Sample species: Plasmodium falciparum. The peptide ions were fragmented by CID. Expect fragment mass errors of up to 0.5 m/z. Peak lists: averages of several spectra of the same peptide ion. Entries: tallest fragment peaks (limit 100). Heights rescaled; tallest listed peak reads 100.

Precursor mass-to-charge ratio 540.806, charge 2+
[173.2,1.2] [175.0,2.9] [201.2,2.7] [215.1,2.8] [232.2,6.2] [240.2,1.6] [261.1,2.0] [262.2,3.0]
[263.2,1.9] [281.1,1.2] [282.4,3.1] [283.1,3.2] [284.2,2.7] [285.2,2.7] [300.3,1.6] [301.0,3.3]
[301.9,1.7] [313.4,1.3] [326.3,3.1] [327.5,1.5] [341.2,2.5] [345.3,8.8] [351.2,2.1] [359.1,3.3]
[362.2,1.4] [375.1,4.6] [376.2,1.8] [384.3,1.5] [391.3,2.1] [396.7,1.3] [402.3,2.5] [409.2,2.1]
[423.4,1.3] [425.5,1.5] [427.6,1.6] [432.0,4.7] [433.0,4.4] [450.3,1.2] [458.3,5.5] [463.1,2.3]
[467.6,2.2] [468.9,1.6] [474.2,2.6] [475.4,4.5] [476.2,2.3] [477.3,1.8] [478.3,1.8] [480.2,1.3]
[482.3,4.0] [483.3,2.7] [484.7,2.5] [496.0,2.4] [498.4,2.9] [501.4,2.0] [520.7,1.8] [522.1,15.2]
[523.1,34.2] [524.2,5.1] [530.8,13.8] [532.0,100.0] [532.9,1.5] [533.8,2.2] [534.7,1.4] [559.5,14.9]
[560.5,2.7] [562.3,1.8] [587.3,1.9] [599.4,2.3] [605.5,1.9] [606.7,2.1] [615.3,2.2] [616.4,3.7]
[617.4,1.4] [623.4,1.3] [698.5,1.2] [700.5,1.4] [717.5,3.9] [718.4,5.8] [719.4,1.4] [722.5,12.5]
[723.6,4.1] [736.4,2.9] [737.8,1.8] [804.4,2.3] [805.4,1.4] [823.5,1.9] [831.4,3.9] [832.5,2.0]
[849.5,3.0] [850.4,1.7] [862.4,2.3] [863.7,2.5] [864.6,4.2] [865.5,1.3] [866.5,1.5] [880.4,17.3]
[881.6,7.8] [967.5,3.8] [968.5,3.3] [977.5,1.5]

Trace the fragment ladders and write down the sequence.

Precursor record: m/z 540.806 | charge 2+ | neutral mass 1079.597 Da.

Start at 19.018 (water plus a proton) and follow the y series from the C-terminus:
y2 232.2: +213.2 = a gap that fits G + R, or N + V (order open)
y3 345.3: +113.1 = L/I
y4 458.3: +113.0 = L/I
y5 559.5: +101.2 = T
y6 722.5: +163.0 = Y
y8 880.4: +157.9 = a gap that fits A + S, or G + T (order open)
y9 967.5: +87.1 = S
What remains between the final y ion and the whole peptide (MH+)? 113.1 = L/I

Start at 1.007 (a proton) and follow the b series from the N-terminus:
b2 201.2: +200.2 = a gap that fits A + E, or C + P, or L/I + S, or T + V (order open)
b4 359.1: +157.9 = a gap that fits A + S, or G + T (order open)
b5 522.1: +163.0 = Y
b7 736.4: +214.3 = a gap that fits D + V, or L/I + T (order open)
b8 849.5: +113.1 = L/I
Subtract the last b ion from the whole peptide (MH+, less water): 213.1 = a gap that fits G + R, or N + V (order open)

Result: LS<gap 157.9>YTLL<gap 213.2>, incomplete where a mass is shown. Read L as L or I.

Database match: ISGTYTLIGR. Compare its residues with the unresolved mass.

- GT: calculated 158.069, observed 157.9
- GR: calculated 213.123, observed 213.2
The whole peptide comes to 1079.598 Da, against 1079.597 measured.

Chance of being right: 99%
Interpreted peaks: 232.2 -> y2 +GR | 345.3 -> y3 +I | 458.3 -> y4 +L | 559.5 -> y5 +T | 722.5 -> y6 +Y | 880.4 -> y8 +GT | 967.5 -> y9 +S | 201.2 -> b2 +IS | 359.1 -> b4 +GT | 522.1 -> b5 +Y | 736.4 -> b7 +TL | 849.5 -> b8 +I | 862.4 -> y8-18 | 341.2 -> b4-18 | 718.4 -> b7-18 | 831.4 -> b8-18 | 532.0 -> p-18^2 | 560.5 -> y5 isotope | 719.4 -> b7-18 isotope | 723.6 -> y6 isotope | 832.5 -> b8-18 isotope | 850.4 -> b8 isotope | 881.6 -> y8 isotope